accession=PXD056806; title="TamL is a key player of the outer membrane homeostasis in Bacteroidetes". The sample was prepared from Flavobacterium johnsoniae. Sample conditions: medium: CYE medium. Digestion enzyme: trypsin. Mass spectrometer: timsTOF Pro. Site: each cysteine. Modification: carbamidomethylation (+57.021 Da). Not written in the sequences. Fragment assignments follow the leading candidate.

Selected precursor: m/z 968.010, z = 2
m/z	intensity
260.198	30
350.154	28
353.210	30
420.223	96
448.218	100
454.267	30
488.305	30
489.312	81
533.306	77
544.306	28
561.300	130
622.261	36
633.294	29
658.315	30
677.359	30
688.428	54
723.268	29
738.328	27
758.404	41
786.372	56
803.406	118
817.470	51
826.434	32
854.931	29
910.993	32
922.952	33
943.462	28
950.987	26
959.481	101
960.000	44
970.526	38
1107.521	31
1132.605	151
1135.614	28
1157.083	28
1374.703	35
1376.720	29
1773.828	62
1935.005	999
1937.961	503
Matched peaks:
y2 260.198
a5 420.223
b5 448.218
y4 488.305
a6 533.306
b6 561.300
b7-NH3 658.315
y6 688.428
b8-NH3 786.372
b8 803.406
y7 817.470
y16(2+) 910.993
precursor-NH3(2+) 959.481
y10 1132.605
y12 1374.703
precursor 1935.005
Ranking:
  GGIGYLNQSDIESIEVLK	high
Mods: none; Chemical formula: C85H139N21O30; Backbone bonds with an ion: 8 of 17; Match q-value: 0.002; From protein: TonB-linked outer membrane protein, SusC/RagA family (SAMN05444388_101374, A0A1M5GE35); Precursor neutral mass: 1934.005 Da; Stretches of unproven order: I3-Y5, N7-Q8, S9-I11, S13-I14, E15-V16, L17-K18